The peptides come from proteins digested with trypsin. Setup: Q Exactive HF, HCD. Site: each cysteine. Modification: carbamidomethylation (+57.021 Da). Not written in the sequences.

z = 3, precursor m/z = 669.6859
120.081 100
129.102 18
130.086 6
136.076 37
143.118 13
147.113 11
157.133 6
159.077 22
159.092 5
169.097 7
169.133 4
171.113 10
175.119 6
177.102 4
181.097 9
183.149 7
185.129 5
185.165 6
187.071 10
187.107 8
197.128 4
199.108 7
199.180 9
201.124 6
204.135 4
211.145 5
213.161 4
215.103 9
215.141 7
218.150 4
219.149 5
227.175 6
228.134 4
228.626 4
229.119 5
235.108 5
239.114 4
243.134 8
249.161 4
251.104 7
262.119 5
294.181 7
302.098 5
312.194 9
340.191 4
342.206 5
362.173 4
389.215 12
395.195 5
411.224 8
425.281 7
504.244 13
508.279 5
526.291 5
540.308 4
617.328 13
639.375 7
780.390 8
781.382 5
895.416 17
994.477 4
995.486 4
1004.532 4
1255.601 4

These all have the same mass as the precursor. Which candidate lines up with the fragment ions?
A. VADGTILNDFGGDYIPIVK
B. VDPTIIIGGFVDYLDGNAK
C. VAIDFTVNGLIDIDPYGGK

Answer B: VDPTIIIGGFVDYLDGNAK. How many b and y ions match? 2 for A, 12 for B and 3 for C.

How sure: 99%
Peaks accounted for: y1 147.113; y2 218.150; y4 389.215; y5 504.244; y6 617.328; y7 780.390; y8 895.416; y9 994.477; y12 1255.601; b2 215.103; b5 526.291; b6 639.375; y1-H2O 129.102; y1-NH3 130.086; y2-NH3 201.124; b4-H2O 395.195; b5-H2O 508.279; a2 187.107; internal IG-CO 143.118; internal IG 171.113; internal PT-H2O 181.097; internal TI-H2O 197.128; internal PT 199.108; internal II-CO 199.180; internal TI 215.141; internal II 227.175; internal IGG 228.134; internal LD 229.119; internal GGF 262.119; internal PTI-H2O 294.181; internal PTI 312.194; internal FVD 362.173; imm F 120.081; imm Y 136.076; y9 13C 995.486